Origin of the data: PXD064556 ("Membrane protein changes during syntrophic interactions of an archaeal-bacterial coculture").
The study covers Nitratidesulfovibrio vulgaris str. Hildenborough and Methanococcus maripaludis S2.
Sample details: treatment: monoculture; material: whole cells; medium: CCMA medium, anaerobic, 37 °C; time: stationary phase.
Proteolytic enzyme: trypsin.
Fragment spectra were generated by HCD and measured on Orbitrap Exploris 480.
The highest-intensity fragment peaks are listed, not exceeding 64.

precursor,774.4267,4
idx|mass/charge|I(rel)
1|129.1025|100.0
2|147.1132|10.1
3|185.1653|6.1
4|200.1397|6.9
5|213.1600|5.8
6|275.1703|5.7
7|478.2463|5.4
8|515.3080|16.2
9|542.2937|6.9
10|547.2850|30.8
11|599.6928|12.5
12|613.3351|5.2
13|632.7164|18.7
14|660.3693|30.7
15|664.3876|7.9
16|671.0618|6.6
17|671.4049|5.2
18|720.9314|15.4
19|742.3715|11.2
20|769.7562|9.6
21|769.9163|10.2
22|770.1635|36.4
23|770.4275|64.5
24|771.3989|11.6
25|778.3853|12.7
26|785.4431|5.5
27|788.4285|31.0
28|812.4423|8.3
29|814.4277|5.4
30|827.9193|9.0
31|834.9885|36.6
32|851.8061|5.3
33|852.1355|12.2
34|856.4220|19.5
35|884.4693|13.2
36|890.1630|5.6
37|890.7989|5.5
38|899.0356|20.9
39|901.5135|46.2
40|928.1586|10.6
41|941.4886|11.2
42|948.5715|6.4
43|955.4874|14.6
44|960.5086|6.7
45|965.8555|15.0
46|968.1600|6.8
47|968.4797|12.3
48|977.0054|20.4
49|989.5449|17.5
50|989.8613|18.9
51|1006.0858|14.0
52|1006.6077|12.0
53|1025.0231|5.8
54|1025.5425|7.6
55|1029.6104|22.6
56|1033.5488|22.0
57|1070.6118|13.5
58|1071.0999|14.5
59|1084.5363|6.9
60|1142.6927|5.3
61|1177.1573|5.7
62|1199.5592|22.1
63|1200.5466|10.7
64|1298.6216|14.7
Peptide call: KALNDAENVEDVKEVLNAIKLQIGSQGAK
Reliability: 0.99
Competing matches: none close
Modified residues: none
Monoisotopic mass: 3093.6670 Da
Intensity explained: 89%
Backbone bonds with an ion: 24 of 28
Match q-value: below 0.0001
Source protein: Conserved hypothetical archaeal protein (MMP1586, Q6LWW8)
Residues: 47-75
Species: Methanococcus maripaludis
Precursor neutral mass: 3093.678 Da
Order not shown by the fragments: N4-D5, G24-Q26, G27-A28
Peak assignments:
129.1025 y1-H2O
147.1132 y1
185.1653 internal-VL-CO
200.1397 b2
213.1600 internal-VL
275.1703 y3
478.2463 b9²⁺
515.3080 y10²⁺
542.2937 b5
547.2850 y6
599.6928 y17³⁺
613.3351 b6
632.7164 y18³⁺
660.3693 y7
664.3876 y13²⁺
671.0618 y19³⁺
720.9314 y14²⁺
742.3715 b7
769.7562 b21³⁺
769.9163 p-H2O⁴⁺
770.1635 p-NH3⁴⁺
770.4275 y8-H2O
771.3989 y8-NH3
778.3853 b14²⁺
788.4285 y8
812.4423 b22³⁺
827.9193 b15²⁺
834.9885 y16²⁺
851.8061 y24³⁺
852.1355 y24³⁺+i
856.4220 b8
884.4693 b16²⁺
899.0356 y17²⁺
901.5135 y9
928.1586 y26³⁺
941.4886 b17²⁺
948.5715 y18²⁺
955.4874 b9
965.8555 y27³⁺
968.4797 b18-NH3²⁺
977.0054 b18²⁺
989.5449 y28³⁺
1006.0858 y19²⁺
1025.0231 b19-NH3²⁺
1029.6104 y10
1033.5488 b19²⁺
1070.6118 y20²⁺
1084.5363 b10
1142.6927 y11
1177.1573 y22²⁺
1199.5592 b11
1298.6216 b12